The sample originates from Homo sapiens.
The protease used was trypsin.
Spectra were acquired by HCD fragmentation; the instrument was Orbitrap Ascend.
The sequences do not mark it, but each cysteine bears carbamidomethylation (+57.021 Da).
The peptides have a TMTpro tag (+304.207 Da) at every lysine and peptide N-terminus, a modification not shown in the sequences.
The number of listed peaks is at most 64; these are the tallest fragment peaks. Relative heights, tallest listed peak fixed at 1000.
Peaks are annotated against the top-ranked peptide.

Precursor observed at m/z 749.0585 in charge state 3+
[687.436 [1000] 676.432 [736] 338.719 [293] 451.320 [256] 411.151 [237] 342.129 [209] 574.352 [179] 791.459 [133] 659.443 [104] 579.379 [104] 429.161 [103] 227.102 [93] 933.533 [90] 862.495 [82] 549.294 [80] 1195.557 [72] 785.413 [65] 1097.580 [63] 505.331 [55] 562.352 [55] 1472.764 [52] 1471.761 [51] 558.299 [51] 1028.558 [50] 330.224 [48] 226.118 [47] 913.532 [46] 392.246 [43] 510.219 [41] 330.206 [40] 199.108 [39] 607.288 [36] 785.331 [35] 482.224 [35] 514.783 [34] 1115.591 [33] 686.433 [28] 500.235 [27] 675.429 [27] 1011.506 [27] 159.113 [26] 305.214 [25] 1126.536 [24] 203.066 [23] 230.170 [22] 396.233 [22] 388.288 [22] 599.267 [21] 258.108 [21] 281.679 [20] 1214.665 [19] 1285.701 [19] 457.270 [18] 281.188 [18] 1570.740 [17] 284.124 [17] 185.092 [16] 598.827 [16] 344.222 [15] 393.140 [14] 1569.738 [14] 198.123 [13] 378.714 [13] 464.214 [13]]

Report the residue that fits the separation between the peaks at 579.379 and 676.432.
Gap 97.053: proline (P), residue mass 97.053.

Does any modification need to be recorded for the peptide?
Yes: phosphorylation on S3.

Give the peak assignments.
y1 +K 451.320
y2 +Q 579.379
y3 +P 676.432
y3^2+ 338.719
y4 +D 791.459
y4^2+ 396.233
y5 +A 862.495
y6 +A 933.533
b1 +S 392.246
b2 +L 505.331
b4 +S[+79.9663]I 785.413
b6 +PE 1011.506
b7 +D 1126.536
b12 1569.738
y2-NH3 562.352
y2-NH3^2+ 281.679
y3-NH3^2+ 330.206
b3-H3PO4 574.352
b4-H3PO4 687.436
b6-H3PO4 913.532
b7-H3PO4 1028.558
b8-H3PO4 1115.591
b8-H2O 1195.557
b9-H3PO4 1214.665
b10-H3PO4 1285.701
b12-H3PO4 1471.761
internal PQ-CO 198.123
internal PE-CO 199.108
internal DS 203.066
internal PQ 226.118
internal PE 227.102
internal AAD 258.108
internal ADP 284.124
internal PED 342.129
internal PEDS 429.161
internal PEDSVA 599.267
tag ion 305.214
b12-H3PO4 M+1 1472.764
b12 M+1 1570.740

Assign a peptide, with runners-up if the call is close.
SLS[+79.9663]IPEDSVAADPQK (secure, 99%)